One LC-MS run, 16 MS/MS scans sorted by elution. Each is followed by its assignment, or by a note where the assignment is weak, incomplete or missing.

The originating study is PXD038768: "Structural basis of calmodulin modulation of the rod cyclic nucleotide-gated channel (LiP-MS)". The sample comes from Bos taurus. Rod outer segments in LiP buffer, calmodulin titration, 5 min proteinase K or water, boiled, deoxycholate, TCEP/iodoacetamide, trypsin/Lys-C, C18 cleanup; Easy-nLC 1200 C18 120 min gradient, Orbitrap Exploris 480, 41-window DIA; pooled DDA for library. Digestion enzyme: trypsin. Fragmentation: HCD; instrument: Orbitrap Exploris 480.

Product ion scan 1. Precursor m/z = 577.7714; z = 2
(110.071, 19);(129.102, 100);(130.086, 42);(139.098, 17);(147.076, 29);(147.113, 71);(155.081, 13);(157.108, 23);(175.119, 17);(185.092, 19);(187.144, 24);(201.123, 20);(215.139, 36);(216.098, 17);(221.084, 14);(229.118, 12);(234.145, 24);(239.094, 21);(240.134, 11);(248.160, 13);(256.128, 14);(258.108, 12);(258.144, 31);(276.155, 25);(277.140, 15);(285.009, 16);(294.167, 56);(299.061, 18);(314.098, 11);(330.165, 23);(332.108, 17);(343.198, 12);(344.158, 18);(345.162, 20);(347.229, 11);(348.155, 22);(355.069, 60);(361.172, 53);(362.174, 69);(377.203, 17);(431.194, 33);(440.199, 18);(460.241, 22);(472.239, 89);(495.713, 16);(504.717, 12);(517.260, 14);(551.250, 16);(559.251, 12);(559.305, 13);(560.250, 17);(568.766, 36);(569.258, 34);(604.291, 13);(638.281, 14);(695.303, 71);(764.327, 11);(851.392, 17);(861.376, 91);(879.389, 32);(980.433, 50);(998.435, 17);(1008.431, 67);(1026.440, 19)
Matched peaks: 147.113 y1 +K | 276.155 y2 +E | 460.241 y4 +PS | 517.260 y5 +G | 604.291 y6 +S | 764.327 y7 +C[Carbamidomethyl] | 861.376 y8 +P | 431.194 y8^2 | 998.435 y9 +H | 294.167 b2 +RH | 551.250 b4 +PC[Carbamidomethyl] | 638.281 b5 +S | 695.303 b6 +G | 348.155 b6^2 | 879.389 b8 +PS | 440.199 b8^2 | 1008.431 b9 +E | 504.717 b9^2 | 129.102 y1-H2O | 130.086 y1-NH3 | 258.144 y2-H2O | 980.433 y9-H2O | 277.140 b2-NH3 | 495.713 b9-H2O^2 | 851.392 a8 | 568.766 prec-H2O^2 | 569.258 prec-NH3^2 | 155.081 int GP | 185.092 int PS | 110.071 imm(H)
Assignment: RHPC[Carbamidomethyl]SGPSEK
Match probability: 99%

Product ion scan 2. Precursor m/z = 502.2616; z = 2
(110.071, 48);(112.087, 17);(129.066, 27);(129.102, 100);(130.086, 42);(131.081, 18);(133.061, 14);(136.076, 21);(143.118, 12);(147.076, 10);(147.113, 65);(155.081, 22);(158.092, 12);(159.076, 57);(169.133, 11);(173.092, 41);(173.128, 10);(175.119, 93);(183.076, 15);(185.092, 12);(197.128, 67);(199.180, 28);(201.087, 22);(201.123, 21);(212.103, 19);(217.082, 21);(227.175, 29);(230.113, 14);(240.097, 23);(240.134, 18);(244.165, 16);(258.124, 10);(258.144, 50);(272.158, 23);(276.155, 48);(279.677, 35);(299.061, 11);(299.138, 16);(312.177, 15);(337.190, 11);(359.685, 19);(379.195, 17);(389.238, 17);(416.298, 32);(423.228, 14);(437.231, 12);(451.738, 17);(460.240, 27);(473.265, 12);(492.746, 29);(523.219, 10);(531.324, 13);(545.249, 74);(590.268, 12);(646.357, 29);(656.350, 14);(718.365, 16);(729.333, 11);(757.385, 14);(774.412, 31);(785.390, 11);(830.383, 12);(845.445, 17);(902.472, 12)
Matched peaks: 147.113 y1 +K | 416.298 y3 +LR | 531.324 y4 +D | 646.357 y5 +D | 774.412 y6 +Q | 845.445 y7 +A | 423.228 y7^2 | 902.472 y8 +G | 451.738 y8^2 | 159.076 b2 +TG | 230.113 b3 +A | 129.102 y1-H2O | 130.086 y1-NH3 | 757.385 y6-NH3 | 379.195 y6-NH3^2 | 212.103 b3-H2O | 131.081 a2 | 112.087 imm(R-NH3)
Assignment: TGAQDDLRK
Match probability: 99%

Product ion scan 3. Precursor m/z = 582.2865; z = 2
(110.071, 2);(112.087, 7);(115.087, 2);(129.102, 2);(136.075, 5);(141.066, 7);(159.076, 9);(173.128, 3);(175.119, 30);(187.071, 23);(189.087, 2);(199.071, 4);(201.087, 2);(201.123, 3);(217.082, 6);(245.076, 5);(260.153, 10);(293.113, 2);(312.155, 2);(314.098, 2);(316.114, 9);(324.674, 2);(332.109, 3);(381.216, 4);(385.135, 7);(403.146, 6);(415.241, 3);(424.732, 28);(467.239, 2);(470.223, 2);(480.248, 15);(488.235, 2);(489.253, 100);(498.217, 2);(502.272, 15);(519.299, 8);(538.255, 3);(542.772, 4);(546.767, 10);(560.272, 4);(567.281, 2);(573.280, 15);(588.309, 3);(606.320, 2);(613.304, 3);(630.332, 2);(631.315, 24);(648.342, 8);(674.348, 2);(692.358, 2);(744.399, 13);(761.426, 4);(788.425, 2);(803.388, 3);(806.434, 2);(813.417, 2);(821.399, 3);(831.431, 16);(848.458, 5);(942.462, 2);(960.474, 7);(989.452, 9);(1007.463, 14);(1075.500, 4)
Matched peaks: 175.119 y1 +R | 519.299 y4 +STR | 648.342 y5 +E | 324.674 y5^2 | 761.426 y6 +L | 381.216 y6^2 | 848.458 y7 +S | 424.732 y7^2 | 489.253 y8^2 +E | 546.767 y9^2 +D | 187.071 b2 +AD | 316.114 b3 +E | 403.146 b4 +S | 989.452 b9 | 415.241 y3-NH3 | 502.272 y4-NH3 | 630.332 y5-H2O | 631.315 y5-NH3 | 744.399 y6-NH3 | 831.431 y7-NH3 | 960.474 y8-NH3 | 480.248 y8-H2O^2 | 1075.500 y9-NH3 | 538.255 y9-NH3^2 | 385.135 b4-H2O | 498.217 b5-H2O | 159.076 a2 | 573.280 prec-H2O^2 | 173.128 int SL-CO | 189.087 int ST | 199.071 int ES-H2O | 201.123 int SL | 217.082 int ES | 245.076 int DE | 314.098 int DES-H2O | 332.109 int DES | 112.087 imm(R-NH3)
Assignment: ADESLESTRR
Match probability: 99%

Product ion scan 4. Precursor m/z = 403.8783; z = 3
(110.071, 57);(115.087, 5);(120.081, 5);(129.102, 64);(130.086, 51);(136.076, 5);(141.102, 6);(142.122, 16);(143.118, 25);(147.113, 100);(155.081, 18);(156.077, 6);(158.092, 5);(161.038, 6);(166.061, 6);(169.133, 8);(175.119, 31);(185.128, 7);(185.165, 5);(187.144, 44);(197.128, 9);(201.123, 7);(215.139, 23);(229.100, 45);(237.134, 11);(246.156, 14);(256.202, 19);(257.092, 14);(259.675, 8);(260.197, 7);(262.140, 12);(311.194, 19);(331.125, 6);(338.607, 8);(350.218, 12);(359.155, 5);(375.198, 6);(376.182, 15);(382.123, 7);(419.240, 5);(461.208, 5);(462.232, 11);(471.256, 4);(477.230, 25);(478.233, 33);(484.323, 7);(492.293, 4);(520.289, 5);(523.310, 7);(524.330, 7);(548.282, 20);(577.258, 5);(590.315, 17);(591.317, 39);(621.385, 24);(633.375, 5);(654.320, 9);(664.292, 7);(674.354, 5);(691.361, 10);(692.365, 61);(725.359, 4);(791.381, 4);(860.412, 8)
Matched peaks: 175.119 y1 +R | 246.156 y2 +A | 375.198 y3 +E | 462.232 y4 +S | 577.258 y5 +D | 664.292 y6 +S | 860.412 y8 +PV | 350.218 b3 +LVH | 633.375 b6 +PVS | 158.092 y1-NH3 | 185.165 a2 | 110.071 imm(H)
Assignment: LVHPVSDSEAR
Match probability: 95%

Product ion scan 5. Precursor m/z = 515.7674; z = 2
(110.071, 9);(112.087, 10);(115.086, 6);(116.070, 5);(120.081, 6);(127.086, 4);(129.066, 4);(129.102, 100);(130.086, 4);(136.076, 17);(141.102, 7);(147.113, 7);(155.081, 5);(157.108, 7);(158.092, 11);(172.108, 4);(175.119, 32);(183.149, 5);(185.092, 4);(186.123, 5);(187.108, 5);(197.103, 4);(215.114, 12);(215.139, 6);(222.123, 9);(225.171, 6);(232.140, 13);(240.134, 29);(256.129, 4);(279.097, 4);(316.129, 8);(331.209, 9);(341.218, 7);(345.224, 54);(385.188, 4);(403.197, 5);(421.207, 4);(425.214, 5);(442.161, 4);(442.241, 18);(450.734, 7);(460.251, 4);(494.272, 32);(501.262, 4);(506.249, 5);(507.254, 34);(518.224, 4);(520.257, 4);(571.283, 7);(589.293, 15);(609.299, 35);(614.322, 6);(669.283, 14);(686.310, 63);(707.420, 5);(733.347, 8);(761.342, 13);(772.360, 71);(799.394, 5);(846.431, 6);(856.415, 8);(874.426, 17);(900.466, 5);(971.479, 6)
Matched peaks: 175.119 y1 +R | 232.140 y2 +G | 345.224 y3 +I | 460.251 y4 +D | 589.293 y5 +E | 761.342 y7 +GD | 874.426 y8 +I | 442.241 b4 | 571.283 b5 +E | 686.310 b6 +D | 799.394 b7 +I | 856.415 b8 +G | 157.108 y1-H2O | 158.092 y1-NH3 | 215.114 y2-NH3 | 425.214 b4-NH3 | 669.283 b6-NH3 | 507.254 prec-NH3^2 | 112.087 imm(R-NH3)
Assignment: RIGDEDIGR
Match probability: 99%

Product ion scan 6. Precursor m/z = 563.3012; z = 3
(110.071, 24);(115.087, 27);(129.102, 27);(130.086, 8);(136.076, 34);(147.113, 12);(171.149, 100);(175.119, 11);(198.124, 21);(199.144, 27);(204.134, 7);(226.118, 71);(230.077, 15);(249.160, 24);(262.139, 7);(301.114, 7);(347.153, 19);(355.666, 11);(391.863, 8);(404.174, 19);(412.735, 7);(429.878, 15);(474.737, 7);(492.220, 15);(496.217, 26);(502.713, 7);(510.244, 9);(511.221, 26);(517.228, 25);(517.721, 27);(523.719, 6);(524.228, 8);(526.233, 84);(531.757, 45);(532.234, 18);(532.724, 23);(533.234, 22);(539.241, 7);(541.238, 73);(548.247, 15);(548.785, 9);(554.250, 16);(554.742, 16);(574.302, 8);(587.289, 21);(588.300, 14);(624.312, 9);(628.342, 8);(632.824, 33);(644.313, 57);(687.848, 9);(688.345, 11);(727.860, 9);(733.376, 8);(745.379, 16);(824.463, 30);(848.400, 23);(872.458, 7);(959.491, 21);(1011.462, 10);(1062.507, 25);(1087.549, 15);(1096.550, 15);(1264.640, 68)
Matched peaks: 872.458 y8 | 959.491 y9 +S | 1096.550 y10 +H | 1264.640 y12 +PA | 632.824 y12^2 | 745.379 y14^2 +PQ | 199.144 b2 +VV | 624.312 y12-NH3^2 | 687.848 y13-H2O^2 | 688.345 y13-NH3^2 | 171.149 a2 | 110.071 imm(H)
Assignment: VVPQPAHSSRPSQNIA
Match probability: 90%

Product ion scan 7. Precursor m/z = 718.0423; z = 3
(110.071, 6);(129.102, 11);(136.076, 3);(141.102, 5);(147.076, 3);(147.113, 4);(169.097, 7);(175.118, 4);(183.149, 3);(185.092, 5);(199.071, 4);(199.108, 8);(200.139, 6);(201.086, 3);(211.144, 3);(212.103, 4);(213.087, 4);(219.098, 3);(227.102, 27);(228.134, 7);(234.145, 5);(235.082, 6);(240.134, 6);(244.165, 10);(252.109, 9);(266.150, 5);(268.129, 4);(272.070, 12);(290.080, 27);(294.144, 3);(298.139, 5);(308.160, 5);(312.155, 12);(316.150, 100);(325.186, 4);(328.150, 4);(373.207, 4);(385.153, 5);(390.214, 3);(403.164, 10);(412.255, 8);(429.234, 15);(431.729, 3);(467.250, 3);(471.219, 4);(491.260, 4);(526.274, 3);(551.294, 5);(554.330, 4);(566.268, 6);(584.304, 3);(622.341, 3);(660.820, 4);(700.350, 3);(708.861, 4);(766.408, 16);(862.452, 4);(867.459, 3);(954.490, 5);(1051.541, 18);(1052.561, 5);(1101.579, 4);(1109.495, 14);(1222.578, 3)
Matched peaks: 147.113 y1 +K | 244.165 y2 +P | 412.255 y4 +PA | 554.330 y6 +AA | 766.408 y8 +PD | 867.459 y9 +T | 954.490 y10 +S | 1051.541 y11 +P | 526.274 y11^2 | 252.109 b2 +NH | 566.268 b5 +SNL | 862.452 b8 +KPA | 431.729 b8^2 | 1101.579 b11 +PAA | 551.294 b11^2 | 129.102 y1-H2O | 235.082 b2-NH3 | 240.134 int APA | 266.150 int PAP | 110.071 imm(H)
Assignment: NHSNLKPAPAAPSTPDAAPAPK
Match probability: 99%

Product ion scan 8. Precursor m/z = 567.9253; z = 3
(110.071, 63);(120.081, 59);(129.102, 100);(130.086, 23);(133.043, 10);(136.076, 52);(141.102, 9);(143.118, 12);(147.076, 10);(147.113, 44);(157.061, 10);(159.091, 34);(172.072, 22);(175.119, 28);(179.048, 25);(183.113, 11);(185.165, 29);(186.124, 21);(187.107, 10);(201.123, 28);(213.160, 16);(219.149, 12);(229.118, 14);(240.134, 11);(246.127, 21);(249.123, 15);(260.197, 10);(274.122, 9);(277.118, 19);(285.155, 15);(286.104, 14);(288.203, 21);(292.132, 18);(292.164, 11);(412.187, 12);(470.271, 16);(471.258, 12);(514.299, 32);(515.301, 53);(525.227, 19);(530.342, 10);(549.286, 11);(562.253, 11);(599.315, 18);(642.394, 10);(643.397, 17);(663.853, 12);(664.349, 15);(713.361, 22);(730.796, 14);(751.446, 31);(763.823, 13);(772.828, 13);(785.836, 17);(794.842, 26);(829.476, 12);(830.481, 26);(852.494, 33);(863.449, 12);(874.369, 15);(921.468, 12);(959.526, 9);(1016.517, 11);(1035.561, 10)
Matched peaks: 147.113 y1 +K | 530.342 y4 +QVR | 794.842 y14^2 | 229.118 b2 +ID | 129.102 y1-H2O | 130.086 y1-NH3 | 785.836 y14-H2O^2 | 201.123 a2 | 562.253 prec-NH3^3
Assignment: IDESSLTGESDQVRK plus a calcium ion in place of two protons (+37.947 Da), site not determined
Match probability: 40%
Other candidates: anything else (60%)

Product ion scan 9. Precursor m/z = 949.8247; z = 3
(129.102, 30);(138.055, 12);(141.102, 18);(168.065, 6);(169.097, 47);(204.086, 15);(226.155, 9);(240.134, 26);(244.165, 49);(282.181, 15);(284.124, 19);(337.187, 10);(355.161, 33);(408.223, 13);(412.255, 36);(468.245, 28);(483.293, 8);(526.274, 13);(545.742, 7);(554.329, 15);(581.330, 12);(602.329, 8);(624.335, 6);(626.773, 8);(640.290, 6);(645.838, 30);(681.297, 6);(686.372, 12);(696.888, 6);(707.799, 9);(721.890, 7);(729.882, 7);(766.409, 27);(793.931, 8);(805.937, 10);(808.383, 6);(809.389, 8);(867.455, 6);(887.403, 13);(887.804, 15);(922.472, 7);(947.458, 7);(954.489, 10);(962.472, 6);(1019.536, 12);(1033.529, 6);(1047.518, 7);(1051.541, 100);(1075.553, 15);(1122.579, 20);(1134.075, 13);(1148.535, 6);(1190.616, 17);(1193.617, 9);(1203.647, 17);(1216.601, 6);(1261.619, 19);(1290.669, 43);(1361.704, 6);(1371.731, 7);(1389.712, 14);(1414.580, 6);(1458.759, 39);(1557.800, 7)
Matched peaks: 244.165 y2 +PK | 412.255 y4 +PA | 483.293 y5 +A | 554.329 y6 +A | 766.409 y8 +PD | 867.455 y9 +T | 954.489 y10 +S | 1051.541 y11 +P | 526.274 y11^2 | 1122.579 y12 +A | 1193.617 y13 +A | 1290.669 y14 +P | 645.838 y14^2 | 1361.704 y15 +A | 1458.759 y16 +P | 729.882 y16^2 | 793.931 y17^2 +K | 1019.536 y21^2 | 1134.075 y23^2 +N[Deamidated]N | 1190.616 y24^2 +L | 887.804 y27^3 +PAL | 284.124 b3 +ADP | 355.161 b4 +A | 468.245 b5 +L | 581.330 b6 +L | 947.458 b9 +N[Deamidated]NH | 1148.535 b11 +SN | 1261.619 b12 +L | 1389.712 b13 +K | 1557.800 b15 +PA | 129.102 y1-H2O | 226.155 y2-H2O | 1033.529 y11-H2O | 141.102 int PA-CO | 169.097 int PA | 240.134 int APA | 282.181 int PAL | 337.187 int PAPA | 408.223 int PAPAA | 624.335 int PALLN[Deamidated]N
Assignment: ADPALLN[Deamidated]NHSNLKPAPAAPSTPDAAPAPK
Match probability: 50%
Other candidates: ADPALLNN[Deamidated]HSNLKPAPAAPSTPDAAPAPK (50%)

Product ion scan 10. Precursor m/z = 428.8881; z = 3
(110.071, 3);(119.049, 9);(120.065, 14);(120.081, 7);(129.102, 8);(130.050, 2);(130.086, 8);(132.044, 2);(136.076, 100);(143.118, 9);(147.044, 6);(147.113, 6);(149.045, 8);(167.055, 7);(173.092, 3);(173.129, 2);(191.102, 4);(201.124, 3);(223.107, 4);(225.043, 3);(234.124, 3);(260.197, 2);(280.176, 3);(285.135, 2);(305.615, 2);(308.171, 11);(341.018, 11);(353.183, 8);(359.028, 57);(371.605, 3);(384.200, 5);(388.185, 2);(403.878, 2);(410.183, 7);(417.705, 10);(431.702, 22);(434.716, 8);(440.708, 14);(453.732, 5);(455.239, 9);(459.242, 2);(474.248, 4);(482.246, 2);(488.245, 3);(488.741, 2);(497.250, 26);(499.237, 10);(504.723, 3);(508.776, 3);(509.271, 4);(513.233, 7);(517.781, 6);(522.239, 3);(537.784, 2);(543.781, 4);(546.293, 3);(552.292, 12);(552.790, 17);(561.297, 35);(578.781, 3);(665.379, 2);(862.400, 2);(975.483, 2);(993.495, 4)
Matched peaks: -
Assignment: unassigned

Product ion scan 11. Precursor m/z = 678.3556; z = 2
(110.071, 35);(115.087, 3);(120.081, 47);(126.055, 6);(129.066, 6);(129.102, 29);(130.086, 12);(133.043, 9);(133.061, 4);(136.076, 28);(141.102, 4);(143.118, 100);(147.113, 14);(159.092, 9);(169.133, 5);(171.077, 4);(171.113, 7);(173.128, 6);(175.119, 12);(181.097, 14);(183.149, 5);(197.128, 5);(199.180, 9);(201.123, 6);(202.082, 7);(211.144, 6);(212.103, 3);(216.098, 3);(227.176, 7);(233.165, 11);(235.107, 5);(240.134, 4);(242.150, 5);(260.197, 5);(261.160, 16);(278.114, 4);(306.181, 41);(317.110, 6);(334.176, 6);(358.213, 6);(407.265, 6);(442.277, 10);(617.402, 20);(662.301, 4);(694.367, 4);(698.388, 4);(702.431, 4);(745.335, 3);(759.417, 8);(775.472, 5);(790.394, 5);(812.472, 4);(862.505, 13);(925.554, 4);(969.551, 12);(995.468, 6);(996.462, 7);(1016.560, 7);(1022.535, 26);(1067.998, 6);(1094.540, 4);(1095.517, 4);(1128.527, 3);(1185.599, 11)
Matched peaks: 147.113 y1 +K | 260.197 y2 +L | 407.265 y3 +F | 617.402 y5 +PL | 775.472 y7 +GT | 862.505 y8 +S | 1022.535 y9 +C[Carbamidomethyl] | 1185.599 y10 +Y | 171.113 b1 +[Carbamidomethyl]-L | 334.176 b2 +Y | 129.102 y1-H2O | 130.086 y1-NH3 | 143.118 a1 | 306.181 a2 | 183.149 int PL-CO | 211.144 int PL | 233.165 int LF-CO | 261.160 int LF | 358.213 int PLF | 120.081 imm(F) | 133.043 imm(C(cam)) | 136.076 imm(Y)
Assignment: [Carbamidomethyl]-LYC[Carbamidomethyl]SGTPLFLK
Match probability: 85%
Other candidates: anything else (15%)

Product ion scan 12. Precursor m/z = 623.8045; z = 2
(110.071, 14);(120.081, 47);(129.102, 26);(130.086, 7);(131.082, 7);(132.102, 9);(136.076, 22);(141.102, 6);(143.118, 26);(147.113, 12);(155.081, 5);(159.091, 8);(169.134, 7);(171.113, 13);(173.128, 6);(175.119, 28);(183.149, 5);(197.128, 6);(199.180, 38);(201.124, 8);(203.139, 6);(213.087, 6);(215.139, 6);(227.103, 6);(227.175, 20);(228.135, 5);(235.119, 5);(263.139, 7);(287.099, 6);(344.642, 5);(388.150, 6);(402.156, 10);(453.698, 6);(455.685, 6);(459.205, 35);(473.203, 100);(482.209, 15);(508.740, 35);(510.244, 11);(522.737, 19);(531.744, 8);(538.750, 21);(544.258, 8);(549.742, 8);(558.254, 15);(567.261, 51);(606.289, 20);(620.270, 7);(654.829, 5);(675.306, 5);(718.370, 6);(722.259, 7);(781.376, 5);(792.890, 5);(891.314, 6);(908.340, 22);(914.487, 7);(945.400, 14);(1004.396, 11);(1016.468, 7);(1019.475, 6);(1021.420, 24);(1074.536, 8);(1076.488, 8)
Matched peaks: 132.102 y1 +L | 203.139 y2 +A | 1019.475 y10 | 1076.488 y11 +G | 171.113 b2 +GL | 228.135 b3 +G | 945.400 b10 | 143.118 a2
Assignment: GLGPGEVAPEVAL with a calcium ion in place of two protons (+37.947 Da) (unlocalised)
Match probability: 40%
Other candidates: anything else (60%)

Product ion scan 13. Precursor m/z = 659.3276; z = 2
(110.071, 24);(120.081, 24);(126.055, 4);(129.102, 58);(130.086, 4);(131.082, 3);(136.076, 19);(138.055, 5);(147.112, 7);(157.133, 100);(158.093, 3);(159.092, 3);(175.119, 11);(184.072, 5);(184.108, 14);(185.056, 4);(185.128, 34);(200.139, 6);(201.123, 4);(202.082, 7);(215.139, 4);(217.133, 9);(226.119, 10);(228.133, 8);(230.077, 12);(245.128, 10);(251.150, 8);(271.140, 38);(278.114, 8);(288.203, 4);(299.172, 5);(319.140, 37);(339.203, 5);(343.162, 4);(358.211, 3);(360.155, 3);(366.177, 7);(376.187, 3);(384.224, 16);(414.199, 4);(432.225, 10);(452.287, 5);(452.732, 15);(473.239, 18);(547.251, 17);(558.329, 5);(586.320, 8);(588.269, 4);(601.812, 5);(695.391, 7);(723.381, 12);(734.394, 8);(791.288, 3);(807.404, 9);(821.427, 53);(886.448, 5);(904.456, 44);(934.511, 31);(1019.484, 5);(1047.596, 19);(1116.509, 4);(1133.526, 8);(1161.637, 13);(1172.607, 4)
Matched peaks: 175.119 y1 +R | 432.225 y3 +EQ | 547.251 y4 +D | 904.456 y7 +MIL | 452.732 y7^2 | 1019.484 y8 +D | 299.172 b2 +[Carbamidomethyl]-QL | 414.199 b3 +D | 158.093 a1
Assignment: [Carbamidomethyl]-QLDMILDEQR
Match probability: 40%
Other candidates: anything else (60%)

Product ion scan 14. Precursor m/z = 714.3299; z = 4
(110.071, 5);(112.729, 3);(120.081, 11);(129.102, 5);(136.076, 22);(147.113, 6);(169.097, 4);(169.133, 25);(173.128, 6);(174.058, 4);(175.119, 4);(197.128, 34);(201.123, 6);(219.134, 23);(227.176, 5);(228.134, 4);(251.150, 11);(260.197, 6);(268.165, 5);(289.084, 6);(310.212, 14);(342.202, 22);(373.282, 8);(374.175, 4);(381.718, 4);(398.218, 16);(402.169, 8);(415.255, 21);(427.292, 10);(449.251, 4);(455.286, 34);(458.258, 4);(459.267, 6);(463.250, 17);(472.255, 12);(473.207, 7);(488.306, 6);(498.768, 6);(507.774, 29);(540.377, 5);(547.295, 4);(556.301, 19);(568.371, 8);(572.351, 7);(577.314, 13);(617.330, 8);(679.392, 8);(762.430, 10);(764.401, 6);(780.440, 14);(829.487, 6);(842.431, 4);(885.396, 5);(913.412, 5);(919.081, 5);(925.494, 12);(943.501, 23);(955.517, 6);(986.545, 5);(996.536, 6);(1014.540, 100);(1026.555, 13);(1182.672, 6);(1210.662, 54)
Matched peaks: 175.119 y1 +R | 459.267 y4 +GNL | 572.351 y5 +I | 829.487 y8 +SGI | 885.396 y23^3 | 919.081 y24^3 +T | 201.123 b2 +VT | 173.128 a2
Assignment: VTNDARENEMDENLEQVSGIIGNLR and a calcium ion in place of two protons (+37.947 Da), position not fixed by the fragments
Match probability: 40%
Other candidates: anything else (60%)

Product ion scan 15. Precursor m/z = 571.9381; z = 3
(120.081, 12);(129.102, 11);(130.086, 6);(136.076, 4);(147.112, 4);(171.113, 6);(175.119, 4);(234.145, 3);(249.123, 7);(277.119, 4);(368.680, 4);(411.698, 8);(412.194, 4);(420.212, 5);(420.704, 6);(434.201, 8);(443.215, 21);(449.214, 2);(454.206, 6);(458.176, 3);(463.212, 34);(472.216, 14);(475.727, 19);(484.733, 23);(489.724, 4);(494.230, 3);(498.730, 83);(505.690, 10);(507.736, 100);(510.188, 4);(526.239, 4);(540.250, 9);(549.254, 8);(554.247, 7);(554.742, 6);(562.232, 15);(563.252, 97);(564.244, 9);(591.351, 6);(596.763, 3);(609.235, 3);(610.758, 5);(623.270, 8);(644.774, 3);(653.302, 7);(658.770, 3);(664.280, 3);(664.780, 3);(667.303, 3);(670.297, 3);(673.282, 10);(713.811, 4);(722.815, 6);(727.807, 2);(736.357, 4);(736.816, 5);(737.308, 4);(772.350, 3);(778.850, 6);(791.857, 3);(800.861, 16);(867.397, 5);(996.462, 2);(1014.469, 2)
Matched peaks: 147.112 y1 +K | 234.145 y2 +S | 591.351 y5 +PLF | 644.774 y10^2 | 673.282 y11^2 +G | 722.815 y12^2 +V | 772.350 y13^2 +V | 800.861 y14^2 +G | 171.113 b2 +IG | 129.102 y1-H2O | 130.086 y1-NH3 | 664.280 y11-H2O^2 | 713.811 y12-H2O^2 | 791.857 y14-H2O^2 | 120.081 imm(F) | 664.780 y11-H2O^2 iso1
Assignment: IGVVGPWTC[Carbamidomethyl]DPLFSK and a calcium ion in place of two protons (+37.947 Da), position not fixed by the fragments
Match probability: 40%
Other candidates: anything else (60%)

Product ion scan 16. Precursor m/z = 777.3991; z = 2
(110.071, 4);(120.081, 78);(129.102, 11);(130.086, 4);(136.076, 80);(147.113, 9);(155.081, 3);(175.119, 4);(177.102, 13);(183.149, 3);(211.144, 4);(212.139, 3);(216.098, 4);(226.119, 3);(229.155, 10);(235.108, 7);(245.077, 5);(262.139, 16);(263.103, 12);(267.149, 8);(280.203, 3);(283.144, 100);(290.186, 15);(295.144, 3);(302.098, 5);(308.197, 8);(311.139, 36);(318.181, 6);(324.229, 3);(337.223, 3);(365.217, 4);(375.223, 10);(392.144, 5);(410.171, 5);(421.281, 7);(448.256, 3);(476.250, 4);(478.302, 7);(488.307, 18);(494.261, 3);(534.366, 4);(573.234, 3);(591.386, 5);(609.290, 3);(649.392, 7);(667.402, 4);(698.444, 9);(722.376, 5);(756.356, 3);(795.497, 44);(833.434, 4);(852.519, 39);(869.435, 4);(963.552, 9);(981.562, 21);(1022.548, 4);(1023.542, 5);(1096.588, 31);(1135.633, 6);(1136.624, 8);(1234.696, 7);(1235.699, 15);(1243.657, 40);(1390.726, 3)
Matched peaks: 147.113 y1 +K | 262.139 y2 +D | 375.223 y3 +L | 488.307 y4 +L | 698.444 y6 +PI | 795.497 y7 +P | 852.519 y8 +G | 981.562 y9 +E | 1096.588 y10 +D | 1243.657 y11 +F | 1390.726 y12 +F | 311.139 b2 +YF | 573.234 b4 +FD | 129.102 y1-H2O | 130.086 y1-NH3 | 963.552 y9-H2O | 283.144 a2 | 155.081 int GP | 183.149 int PI-CO | 211.144 int PI | 235.108 int FD-CO | 245.077 int DE | 263.103 int FD | 267.149 int FF-CO | 295.144 int FF | 302.098 int DEG | 308.197 int PPI | 324.229 int PIL | 365.217 int GPPI | 392.144 int FDE | 410.171 int FFD | 421.281 int PPIL | 534.366 int PPILL | 649.392 int PPILLD | 120.081 imm(F) | 136.076 imm(Y)
Assignment: YFFDEGPPILLDK
Match probability: 99%